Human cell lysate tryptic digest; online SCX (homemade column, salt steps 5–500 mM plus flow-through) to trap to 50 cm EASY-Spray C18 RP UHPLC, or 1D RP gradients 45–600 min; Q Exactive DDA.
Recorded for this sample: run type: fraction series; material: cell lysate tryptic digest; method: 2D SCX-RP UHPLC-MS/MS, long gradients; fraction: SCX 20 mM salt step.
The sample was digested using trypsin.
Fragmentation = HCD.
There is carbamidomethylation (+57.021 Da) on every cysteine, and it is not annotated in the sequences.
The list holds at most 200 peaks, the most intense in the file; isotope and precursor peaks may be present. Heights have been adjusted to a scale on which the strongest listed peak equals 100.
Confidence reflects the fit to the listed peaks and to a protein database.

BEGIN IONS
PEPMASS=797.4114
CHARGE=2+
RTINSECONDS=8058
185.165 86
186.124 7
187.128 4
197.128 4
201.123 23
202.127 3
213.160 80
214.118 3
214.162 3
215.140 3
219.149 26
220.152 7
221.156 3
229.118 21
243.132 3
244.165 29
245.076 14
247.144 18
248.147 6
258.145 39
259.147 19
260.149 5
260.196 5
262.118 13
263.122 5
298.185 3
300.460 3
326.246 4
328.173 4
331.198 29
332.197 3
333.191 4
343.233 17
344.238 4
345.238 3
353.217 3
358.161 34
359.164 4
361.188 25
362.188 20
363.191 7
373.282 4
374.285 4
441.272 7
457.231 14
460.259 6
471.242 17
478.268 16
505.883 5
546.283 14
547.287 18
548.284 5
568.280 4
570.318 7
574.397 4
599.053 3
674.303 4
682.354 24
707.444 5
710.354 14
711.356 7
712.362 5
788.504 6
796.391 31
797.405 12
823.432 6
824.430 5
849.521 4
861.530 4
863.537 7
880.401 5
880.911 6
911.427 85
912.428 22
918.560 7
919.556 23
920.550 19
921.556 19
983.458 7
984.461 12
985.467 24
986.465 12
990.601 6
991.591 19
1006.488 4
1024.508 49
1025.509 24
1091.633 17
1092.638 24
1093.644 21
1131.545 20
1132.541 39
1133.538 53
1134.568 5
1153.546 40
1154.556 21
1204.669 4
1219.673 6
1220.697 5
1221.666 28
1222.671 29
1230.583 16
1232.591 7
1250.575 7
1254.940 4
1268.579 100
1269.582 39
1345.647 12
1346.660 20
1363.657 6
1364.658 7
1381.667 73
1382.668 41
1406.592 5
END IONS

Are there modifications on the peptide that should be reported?
Yes. Present: deamidation on Q5.

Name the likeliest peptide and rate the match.
LVIDQ[Deamidated]IDNGFFSPK
ID confidence: 99%
Lower-ranked matches: none

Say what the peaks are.
244.165 y2, 331.198 y3, 478.268 y4, 682.354 y6, 911.427 y8, 1024.508 y9, 1153.546 y10, 1268.579 y11, 1381.667 y12, 213.160 b2, 326.246 b3, 441.272 b4, 570.318 b5, 460.259 y4-H2O, 1006.488 y9-H2O, 568.280 y10-H2O^2+, 1250.575 y11-H2O, 1363.657 y12-H2O, 1364.658 y12-NH3, 185.165 a2, 201.123 int. ID-CO, 215.140 int. Q[Deamidated]I-CO, 229.118 int. ID, 243.132 int. Q[Deamidated]I, 245.076 int. DQ[Deamidated], 358.161 int. IDQ[Deamidated], 457.231 int. VIDQ[Deamidated], 471.242 int. IDQ[Deamidated]I, 202.127 int. ID-CO M+1, 214.162 b2 M+1, 359.164 int. IDQ[Deamidated] M+1, 912.428 y8 M+1, 1025.509 y9 M+1, 1154.556 y10 M+1, 1269.582 y11 M+1, 1382.668 y12 M+1

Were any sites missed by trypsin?
Zero.

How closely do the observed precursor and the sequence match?
A theoretical m/z of 797.4116 puts the error at -0.2 ppm.

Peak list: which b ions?
b2, b3, b4 and b5.